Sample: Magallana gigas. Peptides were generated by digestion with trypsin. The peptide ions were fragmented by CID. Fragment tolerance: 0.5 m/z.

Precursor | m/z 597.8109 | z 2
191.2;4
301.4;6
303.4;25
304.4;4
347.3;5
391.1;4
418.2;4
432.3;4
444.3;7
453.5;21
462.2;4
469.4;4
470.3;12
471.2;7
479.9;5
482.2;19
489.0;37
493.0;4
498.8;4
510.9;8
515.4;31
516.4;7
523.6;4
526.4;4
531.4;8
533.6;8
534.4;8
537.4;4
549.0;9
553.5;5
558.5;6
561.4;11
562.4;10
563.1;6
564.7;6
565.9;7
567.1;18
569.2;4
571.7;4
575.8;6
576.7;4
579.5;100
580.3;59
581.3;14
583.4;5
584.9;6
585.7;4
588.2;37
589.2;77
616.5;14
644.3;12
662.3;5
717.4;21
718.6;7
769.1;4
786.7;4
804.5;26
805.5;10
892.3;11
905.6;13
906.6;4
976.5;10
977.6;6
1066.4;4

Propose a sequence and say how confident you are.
{"AFATSTTPDRK": "99%"}

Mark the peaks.
ion	m/z
a2	191.2
y2	303.4
y3	418.2
y8 2+	453.5
y9 2+	489.0
y4	515.4
y4 isotope	516.4
b6-H2O	561.4
b6	579.5
p-H2O 2+	589.2
y5	616.5
b7-H2O	662.3
y6	717.4
y6 isotope	718.6
y7	804.5
y7 isotope	805.5
b9	892.3
y8	905.6
y8 isotope	906.6
y9	976.5
y9 isotope	977.6

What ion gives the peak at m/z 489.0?
Assignment for m/z 489.0: y9 2+, i.e. the last 9 residues (ATSTTPDRK), charge 2+.